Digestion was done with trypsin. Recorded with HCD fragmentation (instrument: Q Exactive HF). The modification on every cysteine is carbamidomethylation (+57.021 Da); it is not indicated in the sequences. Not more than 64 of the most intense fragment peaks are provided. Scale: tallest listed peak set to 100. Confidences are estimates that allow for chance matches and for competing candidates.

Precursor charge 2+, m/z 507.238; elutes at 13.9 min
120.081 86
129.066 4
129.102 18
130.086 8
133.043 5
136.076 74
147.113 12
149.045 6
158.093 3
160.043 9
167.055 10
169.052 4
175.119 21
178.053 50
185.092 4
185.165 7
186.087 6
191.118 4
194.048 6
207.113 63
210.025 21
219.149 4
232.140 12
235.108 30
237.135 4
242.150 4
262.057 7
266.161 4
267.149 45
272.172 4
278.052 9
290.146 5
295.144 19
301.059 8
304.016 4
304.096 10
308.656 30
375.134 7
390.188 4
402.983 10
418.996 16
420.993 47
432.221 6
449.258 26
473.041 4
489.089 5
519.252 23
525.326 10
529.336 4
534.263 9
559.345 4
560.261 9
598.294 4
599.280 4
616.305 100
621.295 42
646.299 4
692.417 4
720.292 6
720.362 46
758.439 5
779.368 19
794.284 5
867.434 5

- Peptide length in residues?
  It contains 9 residues.

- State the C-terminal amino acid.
  R (arginine).

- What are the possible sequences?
  #1 SFYPSAEGR	99%

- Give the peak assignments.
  {"y1": 175.119, "y2": 232.140, "y4": 432.221, "y5": 519.252, "y6": 616.305, "y6 2+": 308.656, "y7": 779.368, "y7 2+": 390.188, "b2": 235.108, "y1-NH3": 158.093, "y6-H2O": 598.294, "y6-NH3": 599.280, "a2": 207.113, "int. PS": 185.092, "Imm-F": 120.081, "Imm-Y": 136.076}

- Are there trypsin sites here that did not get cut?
  Missed cleavages: none.